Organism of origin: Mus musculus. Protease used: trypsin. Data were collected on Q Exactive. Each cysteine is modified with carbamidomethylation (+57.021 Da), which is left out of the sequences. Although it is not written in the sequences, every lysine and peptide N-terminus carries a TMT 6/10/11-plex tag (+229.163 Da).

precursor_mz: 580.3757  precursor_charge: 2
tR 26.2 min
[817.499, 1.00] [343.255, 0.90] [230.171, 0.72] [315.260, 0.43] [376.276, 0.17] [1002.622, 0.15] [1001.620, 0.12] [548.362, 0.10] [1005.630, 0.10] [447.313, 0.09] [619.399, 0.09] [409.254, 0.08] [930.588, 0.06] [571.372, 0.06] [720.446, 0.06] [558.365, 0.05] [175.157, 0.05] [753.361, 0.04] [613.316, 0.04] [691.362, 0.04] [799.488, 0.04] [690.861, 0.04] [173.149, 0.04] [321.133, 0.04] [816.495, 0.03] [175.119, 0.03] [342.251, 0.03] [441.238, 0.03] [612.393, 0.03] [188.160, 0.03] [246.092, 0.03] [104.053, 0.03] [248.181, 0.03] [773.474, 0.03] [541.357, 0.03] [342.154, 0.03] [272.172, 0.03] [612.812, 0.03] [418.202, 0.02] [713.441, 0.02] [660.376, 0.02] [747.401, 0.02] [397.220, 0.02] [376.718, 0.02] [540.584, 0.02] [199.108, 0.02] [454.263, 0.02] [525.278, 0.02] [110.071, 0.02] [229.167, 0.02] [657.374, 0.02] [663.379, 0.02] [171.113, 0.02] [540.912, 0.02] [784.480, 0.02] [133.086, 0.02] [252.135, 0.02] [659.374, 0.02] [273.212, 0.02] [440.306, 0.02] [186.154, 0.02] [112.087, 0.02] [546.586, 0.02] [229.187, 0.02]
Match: LPTATAK (prob. 99%)
Theoretical neutral mass: 1158.7378 Da; Share of listed intensity explained: 72%; Cleavages seen: 6 of 6; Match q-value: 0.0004; From protein: A-type potassium channel modulatory protein DPP6 (Dpp6, Q9Z218); Observed mass: 1158.737 Da
Peak identities:
[817.499, 1.00][y6] [343.255, 0.90][b1] [230.171, 0.72][tag ion] [315.260, 0.43][a1] [376.276, 0.17][y1] [1002.622, 0.15][?] [1001.620, 0.12][?] [548.362, 0.10][y3] [1005.630, 0.10][?] [447.313, 0.09][y2] [619.399, 0.09][y4] [409.254, 0.08][y6^2+] [930.588, 0.06][?] [571.372, 0.06][p-H2O^2+] [720.446, 0.06][y5] [558.365, 0.05][?] [175.157, 0.05][?] [753.361, 0.04][?] [613.316, 0.04][?] [691.362, 0.04][?] [799.488, 0.04][y6-H2O] [690.861, 0.04][?] [173.149, 0.04][?] [321.133, 0.04][?] [816.495, 0.03][?] [175.119, 0.03][?] [342.251, 0.03][?] [441.238, 0.03][?] [612.393, 0.03][b4] [188.160, 0.03][?] [246.092, 0.03][?] [104.053, 0.03][?] [248.181, 0.03][?] [773.474, 0.03][?] [541.357, 0.03][b3] [342.154, 0.03][?] [272.172, 0.03][?] [612.812, 0.03][?] [418.202, 0.02][?] [713.441, 0.02][b5] [660.376, 0.02][?] [747.401, 0.02][?] [397.220, 0.02][?] [376.718, 0.02][?] [540.584, 0.02][?] [199.108, 0.02][internal PT] [454.263, 0.02][?] [525.278, 0.02][?] [110.071, 0.02][?] [229.167, 0.02][?] [657.374, 0.02][?] [663.379, 0.02][?] [171.113, 0.02][internal PT-CO] [540.912, 0.02][?] [784.480, 0.02][b6] [133.086, 0.02][?] [252.135, 0.02][?] [659.374, 0.02][?] [273.212, 0.02][?] [440.306, 0.02][b2] [186.154, 0.02][?] [112.087, 0.02][?] [546.586, 0.02][?] [229.187, 0.02][?]